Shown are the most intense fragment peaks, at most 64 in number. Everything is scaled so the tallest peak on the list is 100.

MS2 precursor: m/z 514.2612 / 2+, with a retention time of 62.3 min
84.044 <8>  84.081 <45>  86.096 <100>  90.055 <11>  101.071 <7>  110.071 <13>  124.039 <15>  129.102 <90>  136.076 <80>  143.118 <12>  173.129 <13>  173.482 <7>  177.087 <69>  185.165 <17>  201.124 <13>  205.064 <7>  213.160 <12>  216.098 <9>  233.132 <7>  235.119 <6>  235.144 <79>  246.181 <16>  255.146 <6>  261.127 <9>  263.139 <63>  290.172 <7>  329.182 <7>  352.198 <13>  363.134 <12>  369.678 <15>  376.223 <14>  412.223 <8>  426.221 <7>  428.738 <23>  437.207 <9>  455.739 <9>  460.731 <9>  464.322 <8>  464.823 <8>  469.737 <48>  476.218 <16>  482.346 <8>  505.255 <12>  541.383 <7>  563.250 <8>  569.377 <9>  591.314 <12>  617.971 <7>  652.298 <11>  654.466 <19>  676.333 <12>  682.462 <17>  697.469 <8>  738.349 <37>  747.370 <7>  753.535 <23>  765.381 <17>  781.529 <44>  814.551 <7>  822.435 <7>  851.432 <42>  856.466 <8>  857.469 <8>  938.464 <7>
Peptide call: YVISQM(ox)LSA (99%)
Modifications: oxidation on M6
Formula: C45H74N10O15S
Calculated mass: 1026.5056 Da
Error: +2.2 ppm
Explained intensity: 54%
From protein: Protein transport protein Sec61 subunit alpha isoform 1 (SEC61A1, P61619)
Position in protein: 302-310
Protein's organism: Homo sapiens
Precursor neutral mass: 1026.508 Da
Fragment matches: 84.044: immonium Q-NH3, 86.096: immonium L/I, 90.055: y1, 101.071: immonium Q, 136.076: immonium Y, 173.129: internal IS-CO, 177.087: y2, 201.124: internal IS, 216.098: internal SQ, 233.132: internal M(ox)L-CO, 235.144: a2, 261.127: internal M(ox)L, 263.139: b2, 290.172: y3, 329.182: internal ISQ, 363.134: internal SQM(ox), 376.223: b3, 437.207: y4, 476.218: internal ISQM(ox), 505.255: parent-H2O++, 591.314: b5, 652.298: y6, 738.349: b6, 747.370: y7-H2O, 765.381: y7, 851.432: b7, 938.464: b8
Likely interfering peptide: VLLRSLVKV, 2+, precursor 513.86. Ions: 213.160: b2, 246.181: y2, 482.346: b4, 569.377: b5, 682.462: b6, 781.529: b7, 814.551: y7

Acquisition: Taxon: Homo sapiens. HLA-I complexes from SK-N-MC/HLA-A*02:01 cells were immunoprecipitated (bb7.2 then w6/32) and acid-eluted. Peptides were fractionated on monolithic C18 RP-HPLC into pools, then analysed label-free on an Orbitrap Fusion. Recorded for this sample: run type: fraction series; strain: SK-N-MC expressing HLA-A*02:01; material: cells; health: Ewing sarcoma; treatment: interferon gamma; dose: 100 IU/mL; time: 24 h; extract: HLA class I peptides (bb7.2 immunoprecipitation); fraction: 4. These are peptides measured without any protease digest. Spectra were recorded on Orbitrap Fusion using HCD fragmentation.